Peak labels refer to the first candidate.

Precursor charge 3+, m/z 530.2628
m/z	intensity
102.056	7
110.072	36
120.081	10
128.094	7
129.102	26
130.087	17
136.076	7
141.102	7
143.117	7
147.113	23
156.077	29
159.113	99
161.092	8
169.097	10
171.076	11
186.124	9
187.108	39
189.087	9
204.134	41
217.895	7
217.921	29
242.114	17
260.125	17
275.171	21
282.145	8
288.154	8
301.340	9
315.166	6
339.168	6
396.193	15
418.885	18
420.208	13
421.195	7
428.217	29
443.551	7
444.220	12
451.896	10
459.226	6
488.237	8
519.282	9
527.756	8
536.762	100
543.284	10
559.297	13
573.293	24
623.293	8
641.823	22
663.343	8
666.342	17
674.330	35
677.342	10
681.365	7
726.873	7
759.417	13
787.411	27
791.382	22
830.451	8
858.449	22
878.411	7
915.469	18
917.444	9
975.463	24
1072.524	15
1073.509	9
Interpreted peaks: 156.077 is y(1), 421.195 is y(3), 623.293 is y(5), 791.382 is y(7), 396.193 is y(7)++, 878.411 is y(8), 975.463 is y(9), 488.237 is y(9)++, 1072.524 is y(10), 536.762 is y(10)++, 187.108 is b(2), 288.154 is b(3), 527.756 is y(10)-H2O++, 169.097 is b(2)-H2O, 428.217 is b(5)-H2O, 159.113 is a(2), 161.092 is TS-CO internal, 171.076 is TS-H2O internal, 189.087 is TS internal, 242.114 is TSA-H2O internal, 260.125 is TSA internal, 282.145 is PPS internal, 110.072 is immonium H
Candidates, best first:
#1 SVTSAAPPSPATTHQH, secure
PTMs: none
Precursor mass error: +1.5 ppm
Matched intensity: 48%
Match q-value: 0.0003
From protein: A-kinase anchor protein 5 (Akap5, D3YVF0)
Cleavage: one end was not made by the enzyme

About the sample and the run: The sample originates from Mus musculus. Recorded for this sample: strain: C57BL/10J; extract: SDS lysate, MED FASP LysC and trypsin digest. Proteolytic enzyme: trypsin. Which instrument and fragmentation? Q Exactive HF and HCD.